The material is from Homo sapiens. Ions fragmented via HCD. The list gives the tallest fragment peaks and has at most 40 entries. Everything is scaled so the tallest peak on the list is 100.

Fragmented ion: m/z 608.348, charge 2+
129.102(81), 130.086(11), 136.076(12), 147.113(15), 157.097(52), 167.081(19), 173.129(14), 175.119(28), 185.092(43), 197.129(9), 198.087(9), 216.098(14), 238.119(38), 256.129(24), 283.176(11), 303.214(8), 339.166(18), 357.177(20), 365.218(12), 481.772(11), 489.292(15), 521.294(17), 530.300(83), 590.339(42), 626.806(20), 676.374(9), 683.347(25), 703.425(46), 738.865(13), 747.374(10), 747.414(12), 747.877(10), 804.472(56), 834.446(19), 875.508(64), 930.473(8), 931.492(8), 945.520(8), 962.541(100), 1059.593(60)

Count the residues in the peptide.
Its length is 11 residues.

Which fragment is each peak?
147.113  y1 +K
303.214  y2 +R
489.292  y3 +W
590.339  y4 +T
703.425  y5 +I
804.472  y6 +T
875.508  y7 +A
962.541  y8 +S
481.772  y8 2+
1059.593  y9 +P
530.300  y9 2+
157.097  b2 +GV
130.086  y1-NH3
945.520  y8-NH3
521.294  y9-H2O 2+
129.102  a2
167.081  int(PS-H2O)
185.092  int(PS)
197.129  int(VP)
238.119  int(PSA-H2O)
256.129  int(PSA)
357.177  int(PSAT)

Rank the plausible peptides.
GVPSATITWRK
Estimated probability: 0.99
Could also be: nothing close

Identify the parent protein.
Basement membrane-specific heparan sulfate proteoglycan core protein (HSPG2, P98160), residues 1981 to 1991.

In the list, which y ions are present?
y1, y2, y3, y4, y5, y6, y7, y8 and y9.

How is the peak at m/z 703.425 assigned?
m/z 703.425 is identified as y5, representing the last 5 residues (ITWRK), charge 1+.

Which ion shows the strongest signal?
You are looking at y8 at m/z 962.541, which corresponds to the last 8 residues (SATITWRK), charge 1+.